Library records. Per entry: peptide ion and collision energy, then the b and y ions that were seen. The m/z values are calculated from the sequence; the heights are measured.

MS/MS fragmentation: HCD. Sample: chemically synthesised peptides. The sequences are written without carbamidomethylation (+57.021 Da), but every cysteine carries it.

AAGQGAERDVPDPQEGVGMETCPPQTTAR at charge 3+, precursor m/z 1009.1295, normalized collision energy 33
143.081  6.1 = b2
175.119  50.9 = y1
246.156  5.7 = y2
337.185  5.7 = y6^2
347.204  7.9 = y3
385.711  22.1 = y7^2
448.251  8.0 = y4
673.363  18.9 = y6
696.829  4.1 = b14^2
761.350  6.1 = b15^2
770.416  100.0 = y7
789.861  6.5 = b16^2
856.391  26.5 = b9
930.446  33.5 = y8
955.459  45.1 = b10
1031.494  33.3 = y9
1160.536  23.7 = y10
1167.539  59.7 = b12
1291.577  9.7 = y11
1348.598  39.0 = y12
1349.613  36.0 = y25^2
1392.650  7.3 = b14
1504.688  9.0 = y14
1521.693  5.0 = b15
1633.731  4.9 = y15

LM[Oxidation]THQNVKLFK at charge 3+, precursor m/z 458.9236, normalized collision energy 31
147.113  74.5 = y1
261.127  23.1 = b2
294.181  39.8 = y2
407.265  20.7 = y3
484.753  14.0 = b8^2
507.298  55.5 = y8^2
535.360  20.0 = y4
557.822  100.0 = y9^2
631.340  78.3 = y10^2
741.335  14.8 = b6
748.472  15.2 = y6
840.403  9.7 = b7
876.530  29.6 = y7

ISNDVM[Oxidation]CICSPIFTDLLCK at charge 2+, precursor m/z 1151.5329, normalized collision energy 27
307.143  35.0 = y2
420.228  17.7 = y3
430.193  27.2 = b4
533.312  17.8 = y4
836.328  13.4 = b7
887.406  19.0 = y14^2
896.455  49.5 = y7
949.412  32.3 = b8
1106.591  74.6 = y9
1193.623  18.1 = y10
1353.654  100.0 = y11
1466.738  19.3 = y12
1626.769  36.5 = y13
1773.804  18.9 = y14

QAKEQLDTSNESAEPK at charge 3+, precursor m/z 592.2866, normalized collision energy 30
147.113  18.5 = y1
200.103  9.2 = b2
244.166  100.0 = y2
373.208  9.5 = y3
407.209  16.6 = b7^2
444.245  17.3 = y4
457.241  8.3 = b4
457.733  5.8 = b8^2
481.725  7.9 = y9^2
531.277  59.1 = y5
585.299  13.5 = b5
660.320  45.5 = y6
698.383  7.7 = b6
774.363  56.9 = y7
788.378  9.5 = y14^2
813.410  13.5 = b7
861.395  47.6 = y8
962.443  40.4 = y9
1077.469  25.1 = y10

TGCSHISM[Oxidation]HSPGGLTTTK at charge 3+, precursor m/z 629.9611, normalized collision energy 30
147.113  9.9 = y1
159.076  3.1 = b2
248.160  3.1 = y2
387.721  24.3 = y8^2
431.237  4.5 = y9^2
499.767  3.4 = y10^2
514.208  33.0 = b9^2
543.198  3.1 = b5
557.724  57.4 = b10^2
616.801  2.7 = y12^2
656.282  10.2 = b6
673.343  4.0 = y13^2
677.383  11.1 = y7
741.872  4.6 = y14^2
743.314  2.8 = b7
774.436  100.0 = y8
785.388  10.6 = y15^2
861.468  21.0 = y9
865.403  3.9 = y16^2
890.349  9.5 = b8
1114.440  3.1 = b10